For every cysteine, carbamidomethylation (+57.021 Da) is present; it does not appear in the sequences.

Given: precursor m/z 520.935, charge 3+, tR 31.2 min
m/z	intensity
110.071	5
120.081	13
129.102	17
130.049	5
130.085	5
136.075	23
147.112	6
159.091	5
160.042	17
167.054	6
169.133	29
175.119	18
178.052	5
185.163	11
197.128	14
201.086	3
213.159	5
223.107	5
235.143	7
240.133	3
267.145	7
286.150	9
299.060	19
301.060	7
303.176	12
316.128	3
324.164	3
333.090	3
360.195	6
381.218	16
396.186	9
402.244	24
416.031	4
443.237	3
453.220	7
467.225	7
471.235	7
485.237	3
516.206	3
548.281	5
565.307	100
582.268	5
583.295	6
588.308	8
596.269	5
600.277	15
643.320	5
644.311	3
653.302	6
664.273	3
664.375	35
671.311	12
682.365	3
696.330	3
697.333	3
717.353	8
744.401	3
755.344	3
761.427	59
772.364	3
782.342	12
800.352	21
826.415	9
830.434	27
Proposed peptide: [Formyl]-QKWEAEPVYVQR
Confidence: highly likely, 90%
Other candidates: n/a
Modified residues: formylation on the N-terminus
Molecular formula: C71H105N19O21
Monoisotopic mass: 1559.7732 Da
Explained intensity: 65%
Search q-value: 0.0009
From protein: Zinc-alpha-2-glycoprotein (AZGP1, P25311)
Interpreted peaks:
175.119 → y1+
303.176 → y2+
402.244 → y3+
565.307 → y4+
664.375 → y5+
761.427 → y6+
381.218 → y6++
471.235 → b3+
600.277 → b4+
671.311 → b5+
800.352 → b6+
286.150 → y2-NH3+
548.281 → y4-NH3+
744.401 → y6-NH3+
267.145 → b2-H2O+
453.220 → b3-H2O+
582.268 → b4-H2O+
653.302 → b5-H2O+
782.342 → b6-H2O+
443.237 → a3+
643.320 → a5+
772.364 → a6+
169.133 → PV-CO internal
197.128 → PV internal
201.086 → EA internal
316.128 → WE internal
516.206 → WEAE internal
136.075 → imm. Y
159.091 → imm. W

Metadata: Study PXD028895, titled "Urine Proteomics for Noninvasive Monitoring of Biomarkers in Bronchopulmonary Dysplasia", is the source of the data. The sample was taken from Homo sapiens. Experimental condition: material: urine; time: within 72 hours of birth; extract: MStern Blotting tryptic digest. Cleavage enzyme: trypsin. Acquisition details: instrument Q Exactive, fragmentation HCD.